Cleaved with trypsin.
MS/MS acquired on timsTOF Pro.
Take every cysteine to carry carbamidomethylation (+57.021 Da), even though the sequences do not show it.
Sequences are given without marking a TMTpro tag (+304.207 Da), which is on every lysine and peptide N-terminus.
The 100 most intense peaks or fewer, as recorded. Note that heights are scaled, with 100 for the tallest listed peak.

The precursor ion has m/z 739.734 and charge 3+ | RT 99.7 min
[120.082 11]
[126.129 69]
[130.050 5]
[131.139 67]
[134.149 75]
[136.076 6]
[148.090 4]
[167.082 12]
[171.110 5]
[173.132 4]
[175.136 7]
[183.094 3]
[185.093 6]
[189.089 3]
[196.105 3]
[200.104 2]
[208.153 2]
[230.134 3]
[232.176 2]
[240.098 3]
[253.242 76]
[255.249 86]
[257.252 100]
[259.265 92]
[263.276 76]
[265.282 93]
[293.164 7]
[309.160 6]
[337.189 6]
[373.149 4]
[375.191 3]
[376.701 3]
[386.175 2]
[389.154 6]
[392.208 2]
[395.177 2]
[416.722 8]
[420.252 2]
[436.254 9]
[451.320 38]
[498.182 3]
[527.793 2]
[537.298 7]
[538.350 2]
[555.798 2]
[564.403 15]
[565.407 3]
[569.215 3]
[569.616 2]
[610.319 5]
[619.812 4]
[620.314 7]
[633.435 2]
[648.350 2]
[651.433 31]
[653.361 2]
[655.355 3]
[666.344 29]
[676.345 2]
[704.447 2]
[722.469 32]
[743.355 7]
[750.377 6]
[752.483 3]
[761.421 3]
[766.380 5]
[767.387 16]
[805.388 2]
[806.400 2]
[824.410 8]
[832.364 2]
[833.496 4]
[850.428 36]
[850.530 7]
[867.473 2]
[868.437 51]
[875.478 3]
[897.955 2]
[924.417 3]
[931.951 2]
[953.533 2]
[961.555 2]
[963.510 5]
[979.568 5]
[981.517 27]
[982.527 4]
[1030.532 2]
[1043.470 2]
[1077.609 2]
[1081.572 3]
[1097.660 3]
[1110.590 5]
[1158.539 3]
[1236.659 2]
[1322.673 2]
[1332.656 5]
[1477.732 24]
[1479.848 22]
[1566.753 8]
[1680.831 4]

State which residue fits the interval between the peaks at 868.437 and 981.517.
The distance between the peaks is 113.080, which fits the residue mass of leucine or isoleucine (L/I), 113.084.

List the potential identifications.
MTETTIQEEQASIK
Estimated probability: 0.99

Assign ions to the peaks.
126.129 = reporter ion, 131.139 = reporter ion, 134.149 = reporter ion, 436.254 = b1, 451.320 = y1, 537.298 = b2, 564.403 = y2, 565.407 = y2 isotope, 610.319 = y8-NH3²⁺, 651.433 = y3, 666.344 = b3, 704.447 = y4-H2O, 722.469 = y4, 767.387 = b4, 833.496 = y5-NH3, 850.428 = b5-H2O, 850.530 = y5, 868.437 = b5, 961.555 = y6-H2O, 963.510 = b6-H2O, 979.568 = y6, 981.517 = b6, 982.527 = b6 isotope, 1236.659 = y8, 1477.732 = b10-H2O, 1566.753 = b11